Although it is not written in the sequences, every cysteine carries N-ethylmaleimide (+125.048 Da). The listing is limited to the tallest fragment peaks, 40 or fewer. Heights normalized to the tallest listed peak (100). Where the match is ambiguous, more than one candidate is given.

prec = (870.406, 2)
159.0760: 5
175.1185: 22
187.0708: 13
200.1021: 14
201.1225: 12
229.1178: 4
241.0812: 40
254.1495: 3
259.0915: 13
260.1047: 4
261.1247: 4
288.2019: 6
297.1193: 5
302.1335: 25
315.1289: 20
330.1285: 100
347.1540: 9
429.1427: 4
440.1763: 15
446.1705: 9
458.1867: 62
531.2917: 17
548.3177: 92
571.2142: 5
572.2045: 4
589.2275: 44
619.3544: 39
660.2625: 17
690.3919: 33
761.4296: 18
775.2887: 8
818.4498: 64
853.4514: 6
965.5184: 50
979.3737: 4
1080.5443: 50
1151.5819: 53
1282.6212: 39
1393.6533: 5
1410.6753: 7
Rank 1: [+42.0106]-TDAQMADFGAAAPYLR
Match probability: 0.99
Modifications: acetylation on the N-terminus
Bond coverage: 13 of 15
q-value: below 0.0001
Precursor neutral mass: 1738.797 Da
Peak assignments:
175.1185  y1 +R
288.2019  y2 +L
548.3177  y4 +PY
619.3544  y5 +A
690.3919  y6 +A
761.4296  y7 +A
818.4498  y8 +G
965.5184  y9 +F
1080.5443  y10 +D
1151.5819  y11 +A
1282.6212  y12 +M
1410.6753  y13 +Q
259.0915  b2 +[+42.0106]-TD
330.1285  b3 +A
458.1867  b4 +Q
589.2275  b5 +M
660.2625  b6 +A
775.2887  b7 +D
979.3737  b9 +FG
531.2917  y4-NH3
1393.6533  y13-NH3
241.0812  b2-H2O
440.1763  b4-H2O
571.2142  b5-H2O
572.2045  b5-NH3
302.1335  a3
159.0760  internal-DA-CO
187.0708  internal-DA
200.1021  internal-AQ
260.1047  internal-QM
261.1247  internal-PY
315.1289  internal-DAQ
446.1705  internal-DAQM

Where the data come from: Sampled organism(s): Rattus norvegicus. Experimental condition: material: cardiac mitochondria; treatment: ex vivo ischemia-reperfusion; medium: hyperglycemic Krebs-Henseleit buffer. Peptides were produced with trypsin as the protease. Instrument: Q Exactive HF.